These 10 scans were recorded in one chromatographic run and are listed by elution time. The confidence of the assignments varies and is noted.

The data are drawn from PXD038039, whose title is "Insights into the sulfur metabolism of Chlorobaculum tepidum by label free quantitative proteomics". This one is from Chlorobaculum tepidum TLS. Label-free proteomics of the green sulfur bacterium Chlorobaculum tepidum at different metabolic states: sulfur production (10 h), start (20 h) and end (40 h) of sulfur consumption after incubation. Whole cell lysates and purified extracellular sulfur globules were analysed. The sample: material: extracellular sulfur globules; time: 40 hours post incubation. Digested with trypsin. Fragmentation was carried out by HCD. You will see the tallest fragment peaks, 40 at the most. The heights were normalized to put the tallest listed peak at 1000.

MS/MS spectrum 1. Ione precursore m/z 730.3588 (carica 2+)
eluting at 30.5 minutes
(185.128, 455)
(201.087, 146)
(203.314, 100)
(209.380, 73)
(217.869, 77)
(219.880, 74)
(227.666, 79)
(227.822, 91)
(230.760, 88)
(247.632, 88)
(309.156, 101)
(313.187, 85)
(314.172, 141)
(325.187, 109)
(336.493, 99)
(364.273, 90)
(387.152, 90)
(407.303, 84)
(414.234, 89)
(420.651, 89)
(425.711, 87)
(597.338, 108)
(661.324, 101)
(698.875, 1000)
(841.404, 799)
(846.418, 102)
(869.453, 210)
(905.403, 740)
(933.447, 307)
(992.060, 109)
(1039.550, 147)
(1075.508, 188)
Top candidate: LAEAGLPM(ox)QAGEEK
Match probability: 0.90
Marked peaks:
  185.128 b2
  314.172 b3
  387.152 AGEE internal
  841.404 y8-CH4SO
  905.403 y8
  1075.508 y10

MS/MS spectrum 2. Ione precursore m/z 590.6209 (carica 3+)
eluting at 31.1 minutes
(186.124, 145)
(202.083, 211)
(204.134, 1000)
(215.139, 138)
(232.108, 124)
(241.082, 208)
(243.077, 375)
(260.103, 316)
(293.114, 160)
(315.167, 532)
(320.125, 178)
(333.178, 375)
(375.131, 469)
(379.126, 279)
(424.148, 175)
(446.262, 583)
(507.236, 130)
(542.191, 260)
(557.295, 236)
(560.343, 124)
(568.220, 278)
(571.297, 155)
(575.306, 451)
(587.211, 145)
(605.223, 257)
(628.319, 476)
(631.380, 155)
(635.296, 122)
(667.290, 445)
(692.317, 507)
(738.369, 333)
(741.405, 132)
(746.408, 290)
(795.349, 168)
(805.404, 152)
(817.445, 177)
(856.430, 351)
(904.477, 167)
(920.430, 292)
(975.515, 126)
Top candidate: HPM(ox)DAVQASADATGAALK
Match probability: 0.90
Marked peaks:
  560.343 y6
  568.220 b5
  631.380 y7
  667.290 b6
  746.408 y8
  795.349 b7
  817.445 y9
  904.477 y10
  975.515 y11

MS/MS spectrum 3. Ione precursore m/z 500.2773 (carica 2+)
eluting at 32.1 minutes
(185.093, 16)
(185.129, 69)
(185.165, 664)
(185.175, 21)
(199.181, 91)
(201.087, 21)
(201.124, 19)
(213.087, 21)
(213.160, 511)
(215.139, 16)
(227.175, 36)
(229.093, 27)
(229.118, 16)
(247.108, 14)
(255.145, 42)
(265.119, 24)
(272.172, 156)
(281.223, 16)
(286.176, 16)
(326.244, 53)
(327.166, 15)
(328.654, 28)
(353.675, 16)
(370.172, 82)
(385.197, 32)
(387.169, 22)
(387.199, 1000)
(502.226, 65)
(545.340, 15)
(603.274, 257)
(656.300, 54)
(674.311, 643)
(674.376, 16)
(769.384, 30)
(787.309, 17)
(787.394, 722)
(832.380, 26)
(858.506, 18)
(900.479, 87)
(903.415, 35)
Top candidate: VLIATDPDR
Match probability: 0.90
Also possible: VLIATDDPR, probability 0.05
Marked peaks for the first candidate:
  185.093 DP-CO internal
  185.129 IA internal
  185.165 a2
  199.181 LI-CO internal
  213.087 DP internal
  213.160 b2
  227.175 LI internal
  286.176 IAT internal
  326.244 b3
  328.654 y6-H2O(2+)
  370.172 y3-NH3
  385.197 y7-H2O(2+)
  387.199 y3
  502.226 y4
  603.274 y5
  656.300 y6-H2O
  674.311 y6
  769.384 y7-H2O
  787.394 y7
  900.479 y8

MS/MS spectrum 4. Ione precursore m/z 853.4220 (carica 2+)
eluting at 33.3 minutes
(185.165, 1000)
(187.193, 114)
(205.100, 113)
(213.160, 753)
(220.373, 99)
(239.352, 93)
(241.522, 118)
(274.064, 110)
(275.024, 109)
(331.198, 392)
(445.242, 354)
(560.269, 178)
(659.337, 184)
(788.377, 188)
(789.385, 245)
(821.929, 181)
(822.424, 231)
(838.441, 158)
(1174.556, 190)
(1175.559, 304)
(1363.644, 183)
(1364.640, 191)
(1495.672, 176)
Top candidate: VIMTSGETVEVDNPSK
Match probability: 0.90
Marked peaks:
  185.165 a2
  213.160 b2
  331.198 y3
  560.269 y5
  659.337 y6
  788.377 y7
  1174.556 y11

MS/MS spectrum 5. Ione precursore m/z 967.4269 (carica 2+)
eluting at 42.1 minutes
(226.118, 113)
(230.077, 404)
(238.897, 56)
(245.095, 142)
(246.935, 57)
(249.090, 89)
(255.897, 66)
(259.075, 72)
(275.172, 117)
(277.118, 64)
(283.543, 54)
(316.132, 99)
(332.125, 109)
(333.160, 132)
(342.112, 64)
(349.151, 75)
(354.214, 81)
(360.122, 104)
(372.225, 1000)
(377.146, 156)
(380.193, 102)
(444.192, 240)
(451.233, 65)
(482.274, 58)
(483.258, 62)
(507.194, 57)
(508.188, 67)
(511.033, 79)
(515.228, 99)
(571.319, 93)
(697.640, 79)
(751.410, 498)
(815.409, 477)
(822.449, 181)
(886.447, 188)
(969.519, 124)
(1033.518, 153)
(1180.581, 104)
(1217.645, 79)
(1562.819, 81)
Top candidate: DNFEM(ox)TFFAPM(ox)AQPGAK
Match probability: 0.99
Marked peaks:
  226.118 QP internal
  230.077 b2
  245.095 PM(ox) internal
  249.090 M(ox)T internal
  275.172 y3
  277.118 FE internal
  316.132 APM(ox) internal
  349.151 a3
  354.214 y4-H2O
  360.122 b3-NH3
  372.225 y4
  377.146 b3
  444.192 PM(ox)AQ internal
  483.258 y5-NH3
  571.319 y6
  751.410 y8-CH4SO
  815.409 y8
  822.449 y9-CH4SO
  886.447 y9
  969.519 y10-CH4SO
  1033.518 y10
  1180.581 y11

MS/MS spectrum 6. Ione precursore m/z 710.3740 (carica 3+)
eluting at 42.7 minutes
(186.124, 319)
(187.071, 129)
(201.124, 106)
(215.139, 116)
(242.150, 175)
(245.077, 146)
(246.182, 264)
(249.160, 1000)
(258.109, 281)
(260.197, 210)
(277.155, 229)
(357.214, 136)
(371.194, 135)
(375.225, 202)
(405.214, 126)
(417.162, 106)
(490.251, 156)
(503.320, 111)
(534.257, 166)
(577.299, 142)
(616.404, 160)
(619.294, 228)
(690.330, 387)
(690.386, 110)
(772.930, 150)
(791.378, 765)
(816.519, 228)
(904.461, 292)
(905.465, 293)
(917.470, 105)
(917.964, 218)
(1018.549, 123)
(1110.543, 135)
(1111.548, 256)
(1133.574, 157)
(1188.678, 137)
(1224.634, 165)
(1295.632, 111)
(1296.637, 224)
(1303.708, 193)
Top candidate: DANGNILQDGDTVTVIKDLK
Match probability: 0.90
Marked peaks:
  187.071 b2
  260.197 y2
  357.214 y3-H2O
  375.225 y3
  503.320 y4
  616.404 y5
  772.930 y14(2+)
  816.519 y7
  1188.678 y11
  1303.708 y12

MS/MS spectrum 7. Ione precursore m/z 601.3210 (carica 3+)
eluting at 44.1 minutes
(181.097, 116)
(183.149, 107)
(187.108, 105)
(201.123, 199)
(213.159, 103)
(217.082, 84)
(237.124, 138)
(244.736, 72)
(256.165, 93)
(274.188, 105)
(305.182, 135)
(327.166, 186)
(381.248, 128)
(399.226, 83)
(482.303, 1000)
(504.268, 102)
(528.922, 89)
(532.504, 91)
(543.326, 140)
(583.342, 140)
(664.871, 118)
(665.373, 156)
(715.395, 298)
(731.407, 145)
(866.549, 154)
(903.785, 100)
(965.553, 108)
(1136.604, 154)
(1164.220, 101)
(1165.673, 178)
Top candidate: ESGVTYSIVRPTAFFK
Match probability: 0.90
Marked peaks:
  217.082 b2
  583.342 y10(2+)
  664.871 y11(2+)
  665.373 y11(2+) M+1
  715.395 y12(2+)
  965.553 y8
  1165.673 y10

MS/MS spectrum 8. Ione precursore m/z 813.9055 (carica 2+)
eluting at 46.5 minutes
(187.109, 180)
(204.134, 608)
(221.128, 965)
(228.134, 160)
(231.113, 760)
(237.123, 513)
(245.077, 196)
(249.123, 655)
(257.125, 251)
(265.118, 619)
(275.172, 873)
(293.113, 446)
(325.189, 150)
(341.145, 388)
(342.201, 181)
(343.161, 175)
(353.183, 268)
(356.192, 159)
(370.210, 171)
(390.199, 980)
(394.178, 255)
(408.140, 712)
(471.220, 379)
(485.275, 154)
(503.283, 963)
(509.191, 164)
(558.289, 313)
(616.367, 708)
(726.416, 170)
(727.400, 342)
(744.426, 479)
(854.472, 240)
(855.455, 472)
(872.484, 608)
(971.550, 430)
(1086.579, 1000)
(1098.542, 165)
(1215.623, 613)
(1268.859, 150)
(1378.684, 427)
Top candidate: FTYEDVQQILDAGK
Match probability: 0.99
Marked peaks:
  187.109 y2-NH3
  204.134 y2
  221.128 a2
  228.134 VQ internal
  231.113 b2-H2O
  237.123 TY-CO internal
  245.077 ED internal
  249.123 b2
  257.125 QQ internal
  265.118 TY internal
  275.172 y3
  293.113 YE internal
  342.201 ILD internal
  343.161 DVQ internal
  356.192 VQQ internal
  370.210 QQI internal
  390.199 y4
  394.178 b3-H2O
  408.140 YED internal
  471.220 DVQQ internal
  485.275 y5-H2O
  503.283 y5
  509.191 TYED internal
  616.367 y6
  726.416 y7-H2O
  727.400 y7-NH3
  744.426 y7
  854.472 y8-H2O
  855.455 y8-NH3
  872.484 y8
  971.550 y9
  1086.579 y10
  1215.623 y11
  1378.684 y12

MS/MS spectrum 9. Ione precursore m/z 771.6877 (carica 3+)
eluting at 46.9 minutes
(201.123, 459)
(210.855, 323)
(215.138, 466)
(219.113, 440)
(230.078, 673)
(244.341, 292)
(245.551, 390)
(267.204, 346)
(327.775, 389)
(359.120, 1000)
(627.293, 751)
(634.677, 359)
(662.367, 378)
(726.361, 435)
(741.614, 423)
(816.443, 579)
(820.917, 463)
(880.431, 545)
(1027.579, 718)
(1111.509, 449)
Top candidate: DNEVIEAADANNLAM(ox)VFTGM(ox)R
Match probability: 0.60
Marked peaks:
  230.078 b2
  359.120 b3
  627.293 y5
  662.367 y6-CH4SO
  726.361 y6
  880.431 y8-CH4SO

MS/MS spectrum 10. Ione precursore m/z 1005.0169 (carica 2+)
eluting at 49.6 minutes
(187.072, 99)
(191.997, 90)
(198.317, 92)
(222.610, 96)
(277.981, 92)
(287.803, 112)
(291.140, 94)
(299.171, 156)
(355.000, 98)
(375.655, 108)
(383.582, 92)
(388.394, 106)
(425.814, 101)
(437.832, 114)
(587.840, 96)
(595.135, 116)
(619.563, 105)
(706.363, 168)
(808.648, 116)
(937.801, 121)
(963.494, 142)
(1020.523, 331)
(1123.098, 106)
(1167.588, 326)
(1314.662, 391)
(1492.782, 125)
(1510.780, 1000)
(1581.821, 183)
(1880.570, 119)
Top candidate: EGLQAPVFFGSAVNNFGVR
Match probability: 0.90
Marked peaks:
  187.072 b2
  299.171 GLQ internal
  706.363 y6
  963.494 y9
  1020.523 y10
  1167.588 y11
  1314.662 y12
  1492.782 y14-H2O
  1510.780 y14
  1581.821 y15